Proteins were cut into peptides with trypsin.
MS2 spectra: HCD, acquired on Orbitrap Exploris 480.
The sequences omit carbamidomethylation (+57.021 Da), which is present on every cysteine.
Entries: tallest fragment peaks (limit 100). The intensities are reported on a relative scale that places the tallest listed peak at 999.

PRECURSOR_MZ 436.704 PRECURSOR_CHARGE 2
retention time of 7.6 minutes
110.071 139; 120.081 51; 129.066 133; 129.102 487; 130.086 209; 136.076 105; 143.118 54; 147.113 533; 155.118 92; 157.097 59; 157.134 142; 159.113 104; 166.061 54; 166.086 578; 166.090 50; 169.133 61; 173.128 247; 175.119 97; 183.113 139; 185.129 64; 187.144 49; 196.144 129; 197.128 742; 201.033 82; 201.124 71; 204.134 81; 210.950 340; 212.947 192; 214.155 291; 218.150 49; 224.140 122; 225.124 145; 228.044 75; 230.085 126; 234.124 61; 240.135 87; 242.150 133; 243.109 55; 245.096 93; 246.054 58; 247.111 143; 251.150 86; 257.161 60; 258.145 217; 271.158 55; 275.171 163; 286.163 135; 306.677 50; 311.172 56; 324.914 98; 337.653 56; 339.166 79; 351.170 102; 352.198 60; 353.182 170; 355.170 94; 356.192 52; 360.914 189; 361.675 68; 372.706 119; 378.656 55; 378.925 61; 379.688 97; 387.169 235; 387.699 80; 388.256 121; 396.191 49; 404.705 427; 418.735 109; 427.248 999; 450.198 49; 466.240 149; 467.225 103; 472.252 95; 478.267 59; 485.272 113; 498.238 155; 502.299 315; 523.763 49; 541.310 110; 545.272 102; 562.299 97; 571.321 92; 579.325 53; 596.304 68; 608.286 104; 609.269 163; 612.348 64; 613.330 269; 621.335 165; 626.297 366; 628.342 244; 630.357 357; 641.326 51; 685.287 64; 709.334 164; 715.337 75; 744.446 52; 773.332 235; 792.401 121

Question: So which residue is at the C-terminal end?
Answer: Lysine, K.

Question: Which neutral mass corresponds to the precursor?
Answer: With 1.00728 as the proton mass, (m/z − 1.00728) × 2 = 871.393 Da.

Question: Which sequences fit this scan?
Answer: VM[Oxidation]QFM[Oxidation]GK - confident

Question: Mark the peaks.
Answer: imm(F) 120.081; y1-H2O+ 129.102; y1-NH3+ 130.086; y1+ 147.113; b2-CH4SO+ 183.113; y2+ 204.134; b2+ 247.111; b3-CH4SO+ 311.172; y3+ 351.170; y6-CH4SO++ 355.170; y6-NH3++ 378.656; y6++ 387.169; precursor-CH4SO++ 404.705; y4+ 498.238; y5-CH4SO+ 562.299; y5-NH3+ 609.269; y5+ 626.297; y6-CH4SO+ 709.334; y6+ 773.332

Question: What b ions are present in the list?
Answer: b2.